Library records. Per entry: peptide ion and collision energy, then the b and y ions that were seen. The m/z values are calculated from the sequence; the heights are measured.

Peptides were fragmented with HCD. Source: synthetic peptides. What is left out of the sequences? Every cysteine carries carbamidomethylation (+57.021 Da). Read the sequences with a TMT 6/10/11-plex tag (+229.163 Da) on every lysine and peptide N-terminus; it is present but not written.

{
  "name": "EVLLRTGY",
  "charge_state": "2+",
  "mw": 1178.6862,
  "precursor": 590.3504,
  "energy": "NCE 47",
  "peaks": {"458.281": [999, "b2+"],"571.365": [939, "b3+"],"359.213": [669, "b1+"],"182.081": [230, "y1+"],"684.449": [210, "b4+"],"239.103": [140, "y2+"],"821.488": [140, "y7+"],"722.420": [80, "y6+"],"496.251": [70, "y4+"],"420.779": [60, "b5++"],"609.336": [60, "y5+"],"340.150": [50, "y3+"],"499.813": [20, "b7++"]}
}

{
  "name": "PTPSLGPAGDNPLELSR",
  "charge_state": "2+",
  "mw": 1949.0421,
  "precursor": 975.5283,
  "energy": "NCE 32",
  "peaks": {"828.457": [999, "y7+"],"428.271": [939, "b2+"],"1122.599": [460, "b10+"],"725.440": [340, "b5+"],"1522.786": [280, "y15+"],"375.235": [240, "y3+"],"1225.617": [230, "y12+"],"782.461": [220, "b6+"],"612.355": [190, "b4+"],"175.119": [170, "y1+"],"714.414": [160, "y6+"],"1236.642": [150, "b11+"],"1168.596": [120, "y11+"],"943.484": [90, "y8+"],"950.551": [80, "b8+"],"262.151": [70, "y2+"],"761.897": [60, "y15++"],"504.278": [50, "y4+"],"1000.506": [50, "y9+"],"1338.701": [40, "y13+"],"1575.822": [40, "b14+"],"1007.572": [30, "b9+"],"1425.733": [30, "y14+"],"327.223": [20, "b1+"],"812.420": [20, "y16++"],"1446.779": [20, "b13+"],"1623.834": [20, "y16+"],"1775.938": [20, "b16+"]}
}

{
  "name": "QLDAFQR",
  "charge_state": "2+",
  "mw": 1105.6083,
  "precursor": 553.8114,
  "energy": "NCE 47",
  "peaks": {"586.340": [999, "b3+"],"175.119": [959, "y1+"],"358.229": [649, "b1+"],"521.283": [549, "y4+"],"657.377": [260, "b4+"],"471.313": [160, "b2+"],"303.178": [110, "y2+"],"450.246": [60, "y3+"],"636.310": [50, "y5+"],"749.394": [40, "y6+"],"804.445": [30, "b5+"]}
}

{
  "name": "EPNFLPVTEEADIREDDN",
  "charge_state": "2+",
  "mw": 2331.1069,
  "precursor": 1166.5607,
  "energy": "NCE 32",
  "peaks": {"359.213": [999, "b1+"],"761.342": [639, "y6+"],"830.461": [490, "b5+"],"717.377": [310, "b4+"],"1100.534": [270, "b17++"],"1043.021": [150, "b16++"],"570.308": [90, "b3+"],"1502.661": [90, "y13+"],"1026.582": [50, "b7+"],"648.258": [40, "y5+"],"947.406": [40, "y8+"],"987.458": [40, "y17++"],"1571.779": [40, "b12+"],"456.266": [30, "b2+"],"920.986": [30, "b14++"],"1076.449": [30, "y9+"],"876.369": [20, "y7+"],"985.507": [20, "b15++"],"1127.630": [20, "b8+"],"1256.672": [20, "b9+"],"1306.539": [20, "y11+"],"751.834": [10, "y13++"],"927.514": [10, "b6+"],"1205.492": [10, "y10+"],"1385.715": [10, "b10+"]}
}

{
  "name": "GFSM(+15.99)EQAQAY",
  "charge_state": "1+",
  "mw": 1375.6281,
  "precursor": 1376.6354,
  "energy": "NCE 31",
  "peaks": {"925.429": [999, "b6+"],"521.292": [888, "b3+"],"1124.524": [805, "b8+"],"996.466": [694, "b7+"],"434.260": [638, "b2+"],"797.370": [500, "b5+"],"1195.562": [361, "b9+"],"287.192": [278, "b1+"],"668.328": [222, "b4+"],"381.177": [28, "y3+"]}
}